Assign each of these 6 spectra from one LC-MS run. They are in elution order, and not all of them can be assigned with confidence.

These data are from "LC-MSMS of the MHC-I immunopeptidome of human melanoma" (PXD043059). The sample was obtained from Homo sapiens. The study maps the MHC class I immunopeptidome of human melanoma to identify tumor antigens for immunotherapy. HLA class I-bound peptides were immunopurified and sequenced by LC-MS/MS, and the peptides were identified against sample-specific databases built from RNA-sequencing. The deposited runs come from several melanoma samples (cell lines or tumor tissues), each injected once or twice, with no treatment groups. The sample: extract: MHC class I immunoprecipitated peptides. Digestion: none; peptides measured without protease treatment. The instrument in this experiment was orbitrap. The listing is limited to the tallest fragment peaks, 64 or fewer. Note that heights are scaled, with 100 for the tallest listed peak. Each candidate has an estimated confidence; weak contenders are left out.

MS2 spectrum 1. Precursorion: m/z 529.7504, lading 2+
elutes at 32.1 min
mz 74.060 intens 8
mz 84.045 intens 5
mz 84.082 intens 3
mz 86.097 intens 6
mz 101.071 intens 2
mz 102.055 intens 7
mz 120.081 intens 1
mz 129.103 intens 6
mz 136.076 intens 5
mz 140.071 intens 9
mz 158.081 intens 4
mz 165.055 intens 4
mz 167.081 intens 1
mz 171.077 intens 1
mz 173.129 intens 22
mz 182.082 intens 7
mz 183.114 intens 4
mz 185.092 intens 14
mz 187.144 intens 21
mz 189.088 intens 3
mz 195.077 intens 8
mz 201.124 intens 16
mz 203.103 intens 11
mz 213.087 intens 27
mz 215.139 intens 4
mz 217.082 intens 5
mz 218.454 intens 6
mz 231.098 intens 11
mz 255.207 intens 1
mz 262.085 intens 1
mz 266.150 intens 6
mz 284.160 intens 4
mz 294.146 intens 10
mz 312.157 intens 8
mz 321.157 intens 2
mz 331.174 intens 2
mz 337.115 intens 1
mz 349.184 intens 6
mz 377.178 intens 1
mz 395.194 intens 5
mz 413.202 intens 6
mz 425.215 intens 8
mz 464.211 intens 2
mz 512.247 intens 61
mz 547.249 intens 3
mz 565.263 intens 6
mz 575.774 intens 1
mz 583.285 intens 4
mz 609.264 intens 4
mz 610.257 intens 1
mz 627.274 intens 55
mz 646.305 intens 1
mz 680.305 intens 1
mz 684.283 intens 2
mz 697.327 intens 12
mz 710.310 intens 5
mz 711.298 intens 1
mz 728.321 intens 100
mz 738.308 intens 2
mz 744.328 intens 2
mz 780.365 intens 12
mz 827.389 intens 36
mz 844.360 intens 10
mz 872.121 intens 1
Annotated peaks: 349.184 y3, 512.247 y4, 583.285 y5, 697.327 y6, 844.360 y7, 215.139 b2, 547.249 b5, 710.310 b6, 331.174 y3-H2O, 680.305 y6-NH3, 780.365 y7-CH4SO, 74.060 a1, 187.144 a2, 86.097 imm L/I, 136.076 imm Y
Top candidate: TLM[Oxidation]NAYSSR
Estimated confidence: 99%
Precursor mass error: +0.0 ppm
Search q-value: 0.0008
Organism: Homo sapiens
Another precursor seems to contribute: ETVTDSSRY/2 at m/z 529.24, with 182.082 y1, 231.098 b2, 425.215 y3, 627.274 y5, 728.321 y6, 827.389 y7

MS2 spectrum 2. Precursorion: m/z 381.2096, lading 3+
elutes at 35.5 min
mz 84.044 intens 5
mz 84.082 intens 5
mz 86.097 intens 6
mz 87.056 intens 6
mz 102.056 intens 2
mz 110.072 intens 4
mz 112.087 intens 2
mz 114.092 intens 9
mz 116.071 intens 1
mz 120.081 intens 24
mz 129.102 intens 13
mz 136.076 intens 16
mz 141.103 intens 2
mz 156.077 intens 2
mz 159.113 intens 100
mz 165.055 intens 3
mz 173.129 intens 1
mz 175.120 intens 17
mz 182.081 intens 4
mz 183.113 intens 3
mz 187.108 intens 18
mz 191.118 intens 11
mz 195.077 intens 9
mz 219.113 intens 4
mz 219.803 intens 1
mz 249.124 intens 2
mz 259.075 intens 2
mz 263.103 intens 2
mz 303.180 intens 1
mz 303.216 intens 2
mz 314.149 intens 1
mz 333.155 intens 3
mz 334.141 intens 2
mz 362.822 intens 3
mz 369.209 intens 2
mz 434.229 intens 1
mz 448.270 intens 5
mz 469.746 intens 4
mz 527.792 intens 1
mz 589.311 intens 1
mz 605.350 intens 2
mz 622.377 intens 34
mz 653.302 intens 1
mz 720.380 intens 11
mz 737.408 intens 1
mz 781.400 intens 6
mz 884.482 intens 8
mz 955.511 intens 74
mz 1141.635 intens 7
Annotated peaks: 175.120 y1, 303.216 y2, 622.377 y4, 737.408 y5, 369.209 y5++, 884.482 y6, 955.511 y7, 527.792 y8++, 187.108 b2, 605.350 y4-NH3, 303.180 y4-NH3++, 720.380 y5-NH3, 434.229 y6-NH3++, 469.746 y7-NH3++, 159.113 a2, 191.118 AF-CO internal, 219.113 AF internal, 263.103 FD internal, 334.141 AFD internal, 448.270 YRK internal, 84.082 imm K-NH3, 112.087 imm R-NH3, 120.081 imm F, 136.076 imm Y
Top candidate: SVAFDYRKR
Estimated confidence: 99%
Precursor mass error: +2.6 ppm
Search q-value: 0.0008
Organism: Homo sapiens

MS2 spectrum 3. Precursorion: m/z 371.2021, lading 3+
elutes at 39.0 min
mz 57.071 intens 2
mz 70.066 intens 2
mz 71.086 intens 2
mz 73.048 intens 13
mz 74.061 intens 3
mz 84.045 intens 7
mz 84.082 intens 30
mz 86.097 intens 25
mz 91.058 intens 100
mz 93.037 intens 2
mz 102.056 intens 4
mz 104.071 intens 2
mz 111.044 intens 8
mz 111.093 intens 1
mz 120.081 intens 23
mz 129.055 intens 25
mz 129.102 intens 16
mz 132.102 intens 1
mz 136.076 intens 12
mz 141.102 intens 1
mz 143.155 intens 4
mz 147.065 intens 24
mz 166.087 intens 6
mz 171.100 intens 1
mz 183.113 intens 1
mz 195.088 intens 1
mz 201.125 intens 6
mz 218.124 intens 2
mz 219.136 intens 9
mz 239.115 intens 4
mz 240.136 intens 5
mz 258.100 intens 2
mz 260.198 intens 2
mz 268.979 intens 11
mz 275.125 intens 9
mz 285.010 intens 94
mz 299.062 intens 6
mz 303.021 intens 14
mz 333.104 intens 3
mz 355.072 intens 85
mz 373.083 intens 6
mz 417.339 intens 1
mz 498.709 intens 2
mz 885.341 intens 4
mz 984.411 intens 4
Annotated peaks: 132.102 y1, 260.198 y2, 275.125 b2, 74.061 imm T, 84.045 imm E-H2O, 84.082 imm K-NH3, 86.097 imm L/I, 102.056 imm E, 136.076 imm Y
Top candidate: HHLTAYEKL
Estimated confidence: 50%
Competing matches: TVAAHYLHSL (10%); none of these (40%)
The evidence is split between these peptides.

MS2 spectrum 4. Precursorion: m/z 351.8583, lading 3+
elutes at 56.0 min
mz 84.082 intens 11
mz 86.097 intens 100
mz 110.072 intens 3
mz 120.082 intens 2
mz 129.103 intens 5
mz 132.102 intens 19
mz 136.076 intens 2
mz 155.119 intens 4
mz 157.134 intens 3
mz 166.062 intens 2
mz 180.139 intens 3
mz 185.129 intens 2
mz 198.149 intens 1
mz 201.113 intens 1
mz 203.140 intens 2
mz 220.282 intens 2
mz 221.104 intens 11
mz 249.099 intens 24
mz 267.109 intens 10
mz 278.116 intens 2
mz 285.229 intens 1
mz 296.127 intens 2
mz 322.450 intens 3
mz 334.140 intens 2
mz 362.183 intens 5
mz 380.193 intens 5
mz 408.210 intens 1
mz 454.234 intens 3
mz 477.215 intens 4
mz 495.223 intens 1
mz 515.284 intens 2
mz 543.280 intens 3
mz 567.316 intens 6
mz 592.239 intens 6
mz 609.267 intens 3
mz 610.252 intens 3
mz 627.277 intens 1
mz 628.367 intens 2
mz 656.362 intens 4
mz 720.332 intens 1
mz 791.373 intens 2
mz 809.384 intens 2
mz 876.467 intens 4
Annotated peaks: 132.102 y1, 203.140 y2, 267.109 b2, 380.193 b3, 495.223 b4, 610.252 b5, 185.129 y2-H2O, 656.362 y6-H2O, 249.099 b2-H2O, 362.183 b3-H2O, 477.215 b4-H2O, 592.239 b5-H2O, 720.332 b6-H2O, 84.082 imm K-NH3, 86.097 imm L/I, 110.072 imm H
Top candidate: EHIDDKIAL
Estimated confidence: 99%
Precursor mass error: +2.7 ppm
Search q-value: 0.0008
Organism: Homo sapiens

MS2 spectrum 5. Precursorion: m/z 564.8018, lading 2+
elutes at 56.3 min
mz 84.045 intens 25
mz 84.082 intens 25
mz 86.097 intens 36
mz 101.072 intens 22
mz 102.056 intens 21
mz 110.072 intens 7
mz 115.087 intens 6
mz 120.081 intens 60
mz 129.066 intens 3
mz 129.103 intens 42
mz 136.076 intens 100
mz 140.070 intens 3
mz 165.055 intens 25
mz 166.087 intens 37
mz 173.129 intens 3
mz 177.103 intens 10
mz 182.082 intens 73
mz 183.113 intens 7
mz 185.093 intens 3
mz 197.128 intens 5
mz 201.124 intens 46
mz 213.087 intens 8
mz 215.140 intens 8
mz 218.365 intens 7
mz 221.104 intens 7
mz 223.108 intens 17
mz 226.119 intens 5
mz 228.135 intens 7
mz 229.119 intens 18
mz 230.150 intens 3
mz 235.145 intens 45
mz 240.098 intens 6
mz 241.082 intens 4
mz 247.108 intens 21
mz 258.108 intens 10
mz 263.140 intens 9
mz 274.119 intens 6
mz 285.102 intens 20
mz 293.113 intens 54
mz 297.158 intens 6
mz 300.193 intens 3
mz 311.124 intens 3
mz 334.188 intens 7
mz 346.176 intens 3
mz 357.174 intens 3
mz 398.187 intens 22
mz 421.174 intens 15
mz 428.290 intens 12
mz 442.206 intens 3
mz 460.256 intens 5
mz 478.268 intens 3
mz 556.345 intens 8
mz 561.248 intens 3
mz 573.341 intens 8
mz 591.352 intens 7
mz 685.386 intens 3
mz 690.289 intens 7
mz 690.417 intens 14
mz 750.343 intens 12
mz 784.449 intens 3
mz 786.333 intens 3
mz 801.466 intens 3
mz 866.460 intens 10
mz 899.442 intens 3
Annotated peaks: 182.082 y1, 311.124 y2, 866.460 y7, 263.140 b2, 478.268 b4, 591.352 b5, 690.417 b6, 293.113 y2-H2O, 421.174 y3-H2O, 460.256 b4-H2O, 573.341 b5-H2O, 235.145 a2, 300.193 SIV internal, 428.290 VKSI internal, 84.045 imm E-H2O, 84.082 imm K-NH3, 86.097 imm L/I, 101.072 imm Q, 102.056 imm E, 136.076 imm Y
Top candidate: YVKSIVQEY
Estimated confidence: 99%
Precursor mass error: +2.5 ppm
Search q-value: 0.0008
Organism: Homo sapiens

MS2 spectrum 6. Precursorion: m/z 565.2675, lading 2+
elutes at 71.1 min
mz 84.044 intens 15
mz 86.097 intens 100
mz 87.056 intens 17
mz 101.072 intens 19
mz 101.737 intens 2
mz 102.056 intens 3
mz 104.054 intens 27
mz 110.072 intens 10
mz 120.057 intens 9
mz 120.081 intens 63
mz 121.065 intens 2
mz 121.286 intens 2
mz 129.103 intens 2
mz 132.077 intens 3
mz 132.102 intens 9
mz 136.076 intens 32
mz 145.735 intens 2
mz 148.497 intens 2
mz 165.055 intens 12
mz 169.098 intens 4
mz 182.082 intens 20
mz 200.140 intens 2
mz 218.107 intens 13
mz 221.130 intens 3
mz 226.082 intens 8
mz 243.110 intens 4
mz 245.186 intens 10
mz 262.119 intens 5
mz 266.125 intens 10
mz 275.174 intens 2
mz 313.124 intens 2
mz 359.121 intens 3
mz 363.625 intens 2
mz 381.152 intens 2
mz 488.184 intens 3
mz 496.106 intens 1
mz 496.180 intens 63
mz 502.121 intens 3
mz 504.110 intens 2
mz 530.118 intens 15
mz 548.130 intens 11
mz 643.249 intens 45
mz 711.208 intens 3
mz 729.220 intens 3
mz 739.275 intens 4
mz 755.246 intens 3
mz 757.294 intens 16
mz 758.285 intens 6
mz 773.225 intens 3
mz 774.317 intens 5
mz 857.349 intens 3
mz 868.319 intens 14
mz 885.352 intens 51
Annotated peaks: 132.102 y1, 245.186 y2, 266.125 b2, 381.152 b3, 496.180 b4, 643.249 b5, 757.294 b6, 885.352 b7, 313.124 b5-H2O++, 739.275 b6-H2O, 868.319 b7-NH3, 243.110 NQ internal, 262.119 FN internal, 359.121 QDD internal, 84.044 imm Q-NH3, 86.097 imm L/I, 87.056 imm N, 101.072 imm Q, 110.072 imm H, 120.081 imm F
Top candidate: HQDDFNQLL
Estimated confidence: 99%
Precursor mass error: +0.4 ppm
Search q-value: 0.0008
Organism: Homo sapiens